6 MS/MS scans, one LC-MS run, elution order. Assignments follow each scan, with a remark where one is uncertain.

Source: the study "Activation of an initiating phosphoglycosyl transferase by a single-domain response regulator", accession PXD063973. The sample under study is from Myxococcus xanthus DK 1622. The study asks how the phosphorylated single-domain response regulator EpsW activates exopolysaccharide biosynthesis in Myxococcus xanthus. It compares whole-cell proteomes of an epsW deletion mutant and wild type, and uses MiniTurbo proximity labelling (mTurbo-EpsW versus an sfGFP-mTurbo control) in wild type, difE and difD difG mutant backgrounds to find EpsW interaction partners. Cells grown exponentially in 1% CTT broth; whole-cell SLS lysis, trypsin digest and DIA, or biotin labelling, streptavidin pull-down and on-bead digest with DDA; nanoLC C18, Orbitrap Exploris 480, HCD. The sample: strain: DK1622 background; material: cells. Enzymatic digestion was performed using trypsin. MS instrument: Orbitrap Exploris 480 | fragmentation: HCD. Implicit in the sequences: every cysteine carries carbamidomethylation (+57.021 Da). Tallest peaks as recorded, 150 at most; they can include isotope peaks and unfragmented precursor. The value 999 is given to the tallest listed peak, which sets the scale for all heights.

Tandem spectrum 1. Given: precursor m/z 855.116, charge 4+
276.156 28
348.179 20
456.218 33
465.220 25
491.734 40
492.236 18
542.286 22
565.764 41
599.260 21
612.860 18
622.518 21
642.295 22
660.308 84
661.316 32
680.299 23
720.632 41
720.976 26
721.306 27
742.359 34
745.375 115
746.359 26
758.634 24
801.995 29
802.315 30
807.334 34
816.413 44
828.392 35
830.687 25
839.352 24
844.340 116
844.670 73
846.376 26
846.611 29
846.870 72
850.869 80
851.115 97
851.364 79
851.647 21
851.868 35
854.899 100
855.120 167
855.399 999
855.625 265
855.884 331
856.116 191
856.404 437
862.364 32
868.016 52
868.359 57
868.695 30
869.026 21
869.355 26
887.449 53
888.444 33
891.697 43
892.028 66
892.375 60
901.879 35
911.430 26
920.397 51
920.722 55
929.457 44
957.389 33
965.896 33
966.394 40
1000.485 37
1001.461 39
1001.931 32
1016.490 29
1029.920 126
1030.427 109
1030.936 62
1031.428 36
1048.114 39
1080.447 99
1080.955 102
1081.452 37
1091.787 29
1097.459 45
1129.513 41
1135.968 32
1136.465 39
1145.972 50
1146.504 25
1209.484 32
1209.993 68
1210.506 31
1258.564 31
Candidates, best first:
  KAAEMEPATAEETGAESSGATESQEAAPAATEEK plus a calcium ion in place of two protons (+37.947 Da), site not determined [40%]
Precursor neutral mass: 3416.435 Da
Annotated peaks: 276.156 = y2; 456.218 = b9-H2O++; 465.220 = b9++; 491.734 = b10-H2O++; 492.236 = b10-H2O++ iso1; 642.295 = b6-H2O; 660.308 = b6; 661.316 = b6 iso1; 680.299 = b13++; 745.375 = y7; 816.413 = y8; 828.392 = b8; 850.869 = prec-NH3++++; 851.115 = prec-NH3++++ iso1; 851.364 = prec-NH3++++ iso2; 855.120 = prec++++; 887.449 = y9; 911.430 = b9-H2O; 957.389 = y19-NH3++; 965.896 = y19++; 966.394 = y19++ iso1; 1000.485 = b10; 1016.490 = y10; 1029.920 = y21++; 1030.427 = y21++ iso1; 1030.936 = y21++ iso2; 1031.428 = y21++ iso3; 1080.447 = y22++; 1080.955 = y22++ iso1; 1081.452 = y22++ iso2; 1129.513 = b11; 1135.968 = y23-H2O++; 1136.465 = y23-H2O++ iso1; 1209.484 = y24++; 1209.993 = y24++ iso1; 1258.564 = b12

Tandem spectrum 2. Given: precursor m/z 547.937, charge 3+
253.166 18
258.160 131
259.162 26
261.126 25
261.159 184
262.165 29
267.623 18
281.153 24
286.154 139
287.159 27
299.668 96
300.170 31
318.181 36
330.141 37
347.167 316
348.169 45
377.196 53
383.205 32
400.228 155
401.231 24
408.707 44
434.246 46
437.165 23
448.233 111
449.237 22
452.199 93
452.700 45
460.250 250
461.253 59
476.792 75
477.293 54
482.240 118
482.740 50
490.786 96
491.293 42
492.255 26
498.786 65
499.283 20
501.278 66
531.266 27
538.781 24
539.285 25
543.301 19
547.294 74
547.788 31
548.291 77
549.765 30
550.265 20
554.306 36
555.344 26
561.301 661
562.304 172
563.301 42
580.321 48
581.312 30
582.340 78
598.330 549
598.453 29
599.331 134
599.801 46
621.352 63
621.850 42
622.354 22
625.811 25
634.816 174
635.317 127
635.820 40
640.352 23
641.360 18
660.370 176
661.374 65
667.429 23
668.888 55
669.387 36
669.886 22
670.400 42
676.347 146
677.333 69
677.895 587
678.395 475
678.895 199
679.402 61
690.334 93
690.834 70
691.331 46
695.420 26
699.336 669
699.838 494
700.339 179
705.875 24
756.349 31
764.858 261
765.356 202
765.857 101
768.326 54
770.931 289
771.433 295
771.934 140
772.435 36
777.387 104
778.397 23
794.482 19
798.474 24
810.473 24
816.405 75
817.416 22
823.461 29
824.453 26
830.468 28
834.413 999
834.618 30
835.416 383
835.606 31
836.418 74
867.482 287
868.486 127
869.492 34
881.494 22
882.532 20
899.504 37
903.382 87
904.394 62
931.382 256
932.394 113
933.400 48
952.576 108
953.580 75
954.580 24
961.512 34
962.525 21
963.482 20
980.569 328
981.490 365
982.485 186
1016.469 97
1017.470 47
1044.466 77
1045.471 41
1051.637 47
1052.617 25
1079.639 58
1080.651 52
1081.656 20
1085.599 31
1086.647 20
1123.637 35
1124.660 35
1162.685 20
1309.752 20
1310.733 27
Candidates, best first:
  LMEAVDSYIPTPQR, carrying a sodium ion in place of a proton (+21.982 Da) at an undetermined site [90%]
Precursor neutral mass: 1640.789 Da
Annotated peaks: 286.154 = y2-NH3; 287.159 = y2-NH3 iso1; 299.668 = y5++; 300.170 = y5++ iso1; 383.205 = y3-NH3; 400.228 = y3; 401.231 = y3 iso1; 437.165 = int EAVD[Cation:Na]; 501.278 = y4; 549.765 = y9++; 550.265 = y9++ iso1; 580.321 = y5-H2O; 598.330 = y5; 599.331 = y5 iso1; 625.811 = y11-H2O++; 634.816 = y11++; 635.317 = y11++ iso1; 635.820 = y11++ iso2; 690.334 = y12-H2O++; 690.834 = y12-H2O++ iso1; 691.331 = y12-H2O++ iso2; 699.336 = y12++; 699.838 = y12++ iso1; 700.339 = y12++ iso2; 756.349 = y13-NH3++; 764.858 = y13++; 765.356 = y13++ iso1; 765.857 = y13++ iso2; 768.326 = b7; 931.382 = b8; 961.512 = y8; 1016.469 = a9; 1017.470 = a9 iso1; 1044.466 = b9; 1045.471 = b9 iso1

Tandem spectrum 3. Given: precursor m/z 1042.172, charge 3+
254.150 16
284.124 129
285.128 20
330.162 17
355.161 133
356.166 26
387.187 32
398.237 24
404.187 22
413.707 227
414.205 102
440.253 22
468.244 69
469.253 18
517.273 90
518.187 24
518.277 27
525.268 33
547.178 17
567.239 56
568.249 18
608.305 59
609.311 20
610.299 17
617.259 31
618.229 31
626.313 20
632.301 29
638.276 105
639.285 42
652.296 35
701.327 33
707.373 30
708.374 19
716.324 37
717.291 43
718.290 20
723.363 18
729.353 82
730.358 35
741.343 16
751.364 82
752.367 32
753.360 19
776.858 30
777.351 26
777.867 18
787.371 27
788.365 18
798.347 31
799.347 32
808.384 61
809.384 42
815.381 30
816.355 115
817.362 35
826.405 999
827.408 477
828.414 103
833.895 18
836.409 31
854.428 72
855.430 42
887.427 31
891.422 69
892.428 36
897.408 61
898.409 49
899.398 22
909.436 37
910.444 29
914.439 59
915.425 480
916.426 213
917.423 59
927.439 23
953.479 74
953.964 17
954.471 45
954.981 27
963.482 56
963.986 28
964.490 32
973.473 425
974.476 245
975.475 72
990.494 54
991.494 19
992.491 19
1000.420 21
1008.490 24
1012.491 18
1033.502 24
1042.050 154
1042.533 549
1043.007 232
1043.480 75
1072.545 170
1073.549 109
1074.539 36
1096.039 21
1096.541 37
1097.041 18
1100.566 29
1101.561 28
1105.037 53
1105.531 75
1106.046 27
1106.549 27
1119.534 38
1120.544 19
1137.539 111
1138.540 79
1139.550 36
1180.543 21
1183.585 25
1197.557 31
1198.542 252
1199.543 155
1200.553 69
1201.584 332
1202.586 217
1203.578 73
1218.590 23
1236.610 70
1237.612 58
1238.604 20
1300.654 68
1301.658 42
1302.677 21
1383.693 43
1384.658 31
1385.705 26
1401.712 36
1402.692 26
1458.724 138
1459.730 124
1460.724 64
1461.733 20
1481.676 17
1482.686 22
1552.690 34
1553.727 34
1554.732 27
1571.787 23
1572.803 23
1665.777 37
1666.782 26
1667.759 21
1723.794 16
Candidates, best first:
  VVAQN[Deamidated]GMDVPGEPGEAIGTVEVFPPDINDR isolated at M+1 [90%]
Species: Myxococcus xanthus | Precursor neutral mass: 3123.494 Da (M+1 peak) | Order taken from the database: V1-Q4, N5-M7, P10-E12, P13-A16, N28-R30
Annotated peaks: 254.150 = int VPG; 284.124 = int PGE; 285.128 = int PGE iso1; 355.161 = int PGEA; 356.166 = int PGEA iso1; 387.187 = int GTVE; 398.237 = b4; 404.187 = y3; 413.707 = y7++; 414.205 = y7++ iso1; 468.244 = int PGEAI; 517.273 = y4; 518.277 = y4 iso1; 525.268 = int PGEAIG; 567.239 = int PGEPGE; 632.301 = y5; 652.296 = int PPDIND; 701.327 = b7; 729.353 = y6; 730.358 = y6 iso1; 788.365 = a8; 798.347 = b8-H2O; 799.347 = b8-H2O iso1; 816.355 = b8; 817.362 = b8 iso1; 826.405 = y7; 827.408 = y7 iso1; 828.414 = y7 iso2; 887.427 = a9; 897.408 = b9-H2O; 898.409 = b9-H2O iso1; 915.425 = b9; 916.426 = b9 iso1; 917.423 = b9 iso2; 954.471 = y18-H2O++; 954.981 = y18-H2O++ iso1; 963.482 = y18++; 963.986 = y18++ iso1; 964.490 = y18++ iso2; 973.473 = y8; 974.476 = y8 iso1; 975.475 = y8 iso2; 1072.545 = y9; 1073.549 = y9 iso1; 1096.039 = y21-H2O++; 1096.541 = y21-H2O++ iso1; 1097.041 = y21-H2O++ iso2; 1105.037 = y21++; 1105.531 = y21++ iso1; 1183.585 = y10-H2O; 1198.542 = b12; 1199.543 = b12 iso1; 1200.553 = b12 iso2; 1201.584 = y10; 1202.586 = y10 iso1; 1300.654 = y11; 1301.658 = y11 iso1; 1383.693 = y12-H2O; 1401.712 = y12; 1458.724 = y13; 1459.730 = y13 iso1; 1460.724 = y13 iso2; 1461.733 = y13 iso3; 1552.690 = b16; 1665.777 = b17; 1666.782 = b17 iso1

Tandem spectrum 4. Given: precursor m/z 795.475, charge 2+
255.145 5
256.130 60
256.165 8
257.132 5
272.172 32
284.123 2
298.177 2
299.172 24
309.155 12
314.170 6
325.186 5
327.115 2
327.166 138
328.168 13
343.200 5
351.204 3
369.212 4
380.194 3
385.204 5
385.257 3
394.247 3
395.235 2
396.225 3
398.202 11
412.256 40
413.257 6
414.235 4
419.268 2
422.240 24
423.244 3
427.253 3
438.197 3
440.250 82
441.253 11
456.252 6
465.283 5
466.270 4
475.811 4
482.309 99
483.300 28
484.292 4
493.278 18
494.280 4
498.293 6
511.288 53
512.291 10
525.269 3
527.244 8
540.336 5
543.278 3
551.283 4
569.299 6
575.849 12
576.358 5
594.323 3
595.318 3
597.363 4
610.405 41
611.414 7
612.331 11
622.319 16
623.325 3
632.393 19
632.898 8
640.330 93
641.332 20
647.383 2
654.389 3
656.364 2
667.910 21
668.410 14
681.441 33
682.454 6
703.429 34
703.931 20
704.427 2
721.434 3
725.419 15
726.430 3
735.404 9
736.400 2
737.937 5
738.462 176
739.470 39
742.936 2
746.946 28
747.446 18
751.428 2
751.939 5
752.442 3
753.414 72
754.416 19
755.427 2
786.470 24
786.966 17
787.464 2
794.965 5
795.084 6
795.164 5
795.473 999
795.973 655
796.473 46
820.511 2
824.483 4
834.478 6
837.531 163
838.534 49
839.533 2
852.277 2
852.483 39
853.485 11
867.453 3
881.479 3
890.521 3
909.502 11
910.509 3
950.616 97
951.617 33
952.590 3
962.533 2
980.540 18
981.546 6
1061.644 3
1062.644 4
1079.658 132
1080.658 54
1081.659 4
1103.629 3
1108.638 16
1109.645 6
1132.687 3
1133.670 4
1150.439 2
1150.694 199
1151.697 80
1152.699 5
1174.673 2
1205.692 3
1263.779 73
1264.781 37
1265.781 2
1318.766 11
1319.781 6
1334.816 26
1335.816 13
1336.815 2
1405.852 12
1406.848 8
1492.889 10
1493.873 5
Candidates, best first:
  PSAALAEIVGAKPLPR [99%]
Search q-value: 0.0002 | Species: Myxococcus xanthus | Precursor neutral mass: 1588.935 Da | Order taken from the database: P15-R16
Annotated peaks: 255.145 = y2-NH3; 256.130 = b3; 256.165 = int AAL; 257.132 = b3 iso1; 272.172 = y2; 299.172 = a4; 309.155 = b4-H2O; 314.170 = int LAE; 327.166 = b4; 328.168 = b4 iso1; 343.200 = int SAAL; 385.257 = y3; 412.256 = a5; 413.257 = a5 iso1; 419.268 = y8++; 422.240 = b5-H2O; 423.244 = b5-H2O iso1; 427.253 = int LAEI; 440.250 = b5; 441.253 = b5 iso1; 465.283 = y4-NH3; 475.811 = y9++; 482.309 = y4; 493.278 = b6-H2O; 494.280 = b6-H2O iso1; 511.288 = b6; 512.291 = b6 iso1; 540.336 = y10++; 575.849 = y11++; 610.405 = y5; 612.331 = a7; 622.319 = b7-H2O; 623.325 = b7-H2O iso1; 632.393 = y12++; 632.898 = y12++ iso1; 640.330 = b7; 641.332 = b7 iso1; 667.910 = y13++; 668.410 = y13++ iso1; 681.441 = y6; 703.429 = y14++; 703.931 = y14++ iso1; 704.427 = y14++ iso2; 721.434 = y7-NH3; 725.419 = a8; 735.404 = b8-H2O; 737.937 = y15-H2O++; 738.462 = y7; 739.470 = y7 iso1; 746.946 = y15++; 747.446 = y15++ iso1; 753.414 = b8; 754.416 = b8 iso1; 786.470 = prec-H2O++; 786.966 = prec-H2O++ iso1; 787.464 = prec-H2O++ iso2; 795.473 = prec++; 795.973 = prec++ iso1; 796.473 = prec++ iso2; 820.511 = y8-NH3; 824.483 = a9; 834.478 = b9-H2O; 837.531 = y8; 838.534 = y8 iso1; 839.533 = y8 iso2; 852.483 = b9; 853.485 = b9 iso1; 909.502 = b10; 910.509 = b10 iso1; 950.616 = y9; 951.617 = y9 iso1; 962.533 = b11-H2O; 980.540 = b11; 981.546 = b11 iso1; 1061.644 = y10-H2O; 1062.644 = y10-H2O iso1; 1079.658 = y10; 1080.658 = y10 iso1; 1081.659 = y10 iso2; 1108.638 = b12; 1109.645 = b12 iso1; 1132.687 = y11-H2O; 1133.670 = y11-NH3; 1150.694 = y11; 1151.697 = y11 iso1; 1152.699 = y11 iso2; 1205.692 = b13; 1263.779 = y12; 1264.781 = y12 iso1; 1265.781 = y12 iso2; 1318.766 = b14; 1319.781 = b14 iso1; 1334.816 = y13; 1335.816 = y13 iso1; 1336.815 = y13 iso2; 1405.852 = y14; 1406.848 = y14 iso1; 1492.889 = y15

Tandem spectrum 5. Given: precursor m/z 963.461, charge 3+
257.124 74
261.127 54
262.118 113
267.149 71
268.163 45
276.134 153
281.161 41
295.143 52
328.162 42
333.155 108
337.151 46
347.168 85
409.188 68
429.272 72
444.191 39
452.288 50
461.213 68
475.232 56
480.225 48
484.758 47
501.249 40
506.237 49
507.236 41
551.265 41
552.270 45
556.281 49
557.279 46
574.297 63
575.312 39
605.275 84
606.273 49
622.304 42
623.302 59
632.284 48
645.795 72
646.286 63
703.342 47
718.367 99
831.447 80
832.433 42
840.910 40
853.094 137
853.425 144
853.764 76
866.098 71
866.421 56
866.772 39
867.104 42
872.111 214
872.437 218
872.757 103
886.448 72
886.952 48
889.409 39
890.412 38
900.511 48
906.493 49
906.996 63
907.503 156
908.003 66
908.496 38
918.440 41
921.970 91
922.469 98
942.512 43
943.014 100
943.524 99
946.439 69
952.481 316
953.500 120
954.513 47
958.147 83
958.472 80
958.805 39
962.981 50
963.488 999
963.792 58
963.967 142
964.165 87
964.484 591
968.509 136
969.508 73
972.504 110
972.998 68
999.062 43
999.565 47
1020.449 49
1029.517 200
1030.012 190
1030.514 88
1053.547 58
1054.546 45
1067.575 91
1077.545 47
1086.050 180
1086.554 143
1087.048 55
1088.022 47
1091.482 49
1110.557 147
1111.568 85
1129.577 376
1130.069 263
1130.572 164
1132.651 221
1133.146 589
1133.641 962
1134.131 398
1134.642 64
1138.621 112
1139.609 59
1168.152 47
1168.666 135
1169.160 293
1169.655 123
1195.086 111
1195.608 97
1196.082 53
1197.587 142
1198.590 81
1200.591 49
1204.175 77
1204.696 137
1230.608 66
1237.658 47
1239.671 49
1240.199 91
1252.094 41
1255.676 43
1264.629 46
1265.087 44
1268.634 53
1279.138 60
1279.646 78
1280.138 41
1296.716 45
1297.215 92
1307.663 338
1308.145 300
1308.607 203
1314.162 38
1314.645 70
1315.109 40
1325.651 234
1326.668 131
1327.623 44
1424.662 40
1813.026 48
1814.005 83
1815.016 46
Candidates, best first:
  FNAQIEADMAQASSVGASGTPTFFIN[Deamidated]GR [85%]
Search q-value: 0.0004 | Species: Myxococcus xanthus | Precursor neutral mass: 2887.361 Da | Order taken from the database: F1-N2, A7-D8, Q11-V15, P21-I25, N26-R28
Annotated peaks: 262.118 = b2; 333.155 = b3; 347.168 = y3; 444.191 = b4-NH3; 461.213 = b4; 556.281 = b5-H2O; 574.297 = b5; 703.342 = b6; 889.409 = b8; 890.412 = b8 iso1; 952.481 = y8; 1020.449 = b9; 1053.547 = y9; 1054.546 = y9 iso1; 1091.482 = b10; 1110.557 = y10; 1111.568 = y10 iso1; 1197.587 = y11; 1198.590 = y11 iso1; 1268.634 = y12; 1308.607 = y13-NH3; 1325.651 = y13

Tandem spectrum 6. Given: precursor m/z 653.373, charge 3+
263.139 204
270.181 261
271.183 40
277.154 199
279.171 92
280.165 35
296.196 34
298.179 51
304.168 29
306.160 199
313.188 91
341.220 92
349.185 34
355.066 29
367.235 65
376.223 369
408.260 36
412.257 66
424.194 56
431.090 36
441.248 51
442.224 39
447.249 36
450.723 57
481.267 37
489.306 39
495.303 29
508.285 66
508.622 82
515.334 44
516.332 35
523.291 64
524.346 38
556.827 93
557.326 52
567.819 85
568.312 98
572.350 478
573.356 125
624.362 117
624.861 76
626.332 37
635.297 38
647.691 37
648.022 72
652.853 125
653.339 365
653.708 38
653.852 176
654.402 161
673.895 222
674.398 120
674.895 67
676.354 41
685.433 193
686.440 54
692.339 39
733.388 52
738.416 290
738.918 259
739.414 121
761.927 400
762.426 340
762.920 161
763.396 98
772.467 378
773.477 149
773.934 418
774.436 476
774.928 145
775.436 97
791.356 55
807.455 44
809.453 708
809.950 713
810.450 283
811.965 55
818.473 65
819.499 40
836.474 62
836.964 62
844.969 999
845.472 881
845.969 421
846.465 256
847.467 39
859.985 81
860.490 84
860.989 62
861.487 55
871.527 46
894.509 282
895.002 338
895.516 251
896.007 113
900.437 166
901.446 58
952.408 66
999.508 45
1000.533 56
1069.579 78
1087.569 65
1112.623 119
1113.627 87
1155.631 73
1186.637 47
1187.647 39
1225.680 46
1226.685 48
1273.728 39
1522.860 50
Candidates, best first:
  GLVAAAEVLPGSVSLGNLIR with a sodium ion in place of a proton (+21.982 Da) (unlocalised) [90%]
Species: Myxococcus xanthus | Precursor neutral mass: 1957.097 Da
Annotated peaks: 270.181 = b3; 271.183 = b3 iso1; 313.188 = int VAAA; 341.220 = b4; 367.235 = int VLPG; 412.257 = b5; 515.334 = y4; 556.827 = y11++; 557.326 = y11++ iso1; 572.350 = y5; 573.356 = y5 iso1; 647.691 = prec-NH3+++; 648.022 = prec-NH3+++ iso1; 685.433 = y6; 686.440 = y6 iso1; 733.388 = b8; 738.416 = y14++; 738.918 = y14++ iso1; 739.414 = y14++ iso2; 772.467 = y7; 773.477 = y7 iso1; 773.934 = y15++; 774.436 = y15++ iso1; 809.453 = y16++; 809.950 = y16++ iso1; 810.450 = y16++ iso2; 844.969 = y17++; 845.472 = y17++ iso1; 845.969 = y17++ iso2; 846.465 = y17++ iso3; 871.527 = y8; 894.509 = y18++; 1000.533 = b11; 1069.579 = b12-H2O; 1087.569 = b12; 1112.623 = y11; 1113.627 = y11 iso1; 1186.637 = b13; 1187.647 = b13 iso1